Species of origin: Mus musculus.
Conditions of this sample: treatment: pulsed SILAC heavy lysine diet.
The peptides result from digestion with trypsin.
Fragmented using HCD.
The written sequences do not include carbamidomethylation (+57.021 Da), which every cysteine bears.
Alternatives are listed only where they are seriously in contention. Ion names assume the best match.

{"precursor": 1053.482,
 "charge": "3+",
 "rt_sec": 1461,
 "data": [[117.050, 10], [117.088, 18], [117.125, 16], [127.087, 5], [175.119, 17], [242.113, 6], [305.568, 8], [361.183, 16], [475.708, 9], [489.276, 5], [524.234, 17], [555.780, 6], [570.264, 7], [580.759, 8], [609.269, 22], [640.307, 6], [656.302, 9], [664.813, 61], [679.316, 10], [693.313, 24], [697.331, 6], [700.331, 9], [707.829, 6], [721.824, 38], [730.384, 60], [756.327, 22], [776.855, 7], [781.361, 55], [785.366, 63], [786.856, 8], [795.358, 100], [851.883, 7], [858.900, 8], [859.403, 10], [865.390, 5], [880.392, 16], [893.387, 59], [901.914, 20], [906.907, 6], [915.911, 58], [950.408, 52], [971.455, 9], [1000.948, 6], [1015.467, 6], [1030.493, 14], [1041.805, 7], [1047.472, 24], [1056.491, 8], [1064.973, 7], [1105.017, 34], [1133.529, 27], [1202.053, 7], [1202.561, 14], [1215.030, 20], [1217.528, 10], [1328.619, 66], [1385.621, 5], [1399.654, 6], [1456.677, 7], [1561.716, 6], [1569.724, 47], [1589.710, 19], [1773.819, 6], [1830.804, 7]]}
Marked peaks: 175.12 [y1 +R], 361.18 [y3 +GE], 489.28 [y4 +K], 730.38 [y7 +P(ox)GA], 1030.49 [y10 +NGE], 1328.62 [y13 +P(ox)GQ], 664.81 [y13^2], 1399.65 [y14 +A], 700.33 [y14^2], 1456.68 [y15 +G], 1569.72 [y16 +P(ox)], 785.37 [y16^2], 858.90 [y17^2 +F], 1773.82 [y18 +G], 971.46 [y20^2 +PA], 1056.49 [y22^2 +P(ox)G], 1105.02 [y23^2 +P], 1133.53 [y24^2 +G], 1202.05 [y25^2 +H], 1015.47 [y31^3], 570.26 [b6], 756.33 [b8 +GE], 893.39 [b9 +H], 950.41 [b10 +G], 475.71 [b10^2], 524.23 [b11^2 +P], 580.76 [b12^2 +P(ox)], 1217.53 [b13 +G], 609.27 [b13^2], 1385.62 [b15 +PA], 693.31 [b15^2], 721.82 [b16^2 +G], 1589.71 [b17 +F], 795.36 [b17^2], 851.88 [b18^2 +P(ox)], 880.39 [b19^2 +G], 1830.80 [b20 +A], 915.91 [b20^2], 1000.95 [b22^2 +P(ox)G], 1064.97 [b23^2 +Q], 1215.03 [b26^2 +NGE], 656.30 [y13-NH3^2], 776.86 [y16-NH3^2], 906.91 [b20-H2O^2], 865.39 [a9], 1561.72 [a17], 242.11 [int P(ox)GA], 859.40 [y17^2 M+1], 1202.56 [y25^2 M+1]
Best match: GGP(ox)GERGEHGPP(ox)GPAGFP(ox)GAP(ox)GQNGEP(ox)GAKGER
Conf.: leaning
Other candidates: none close
Measured neutral mass: 3157.424 Da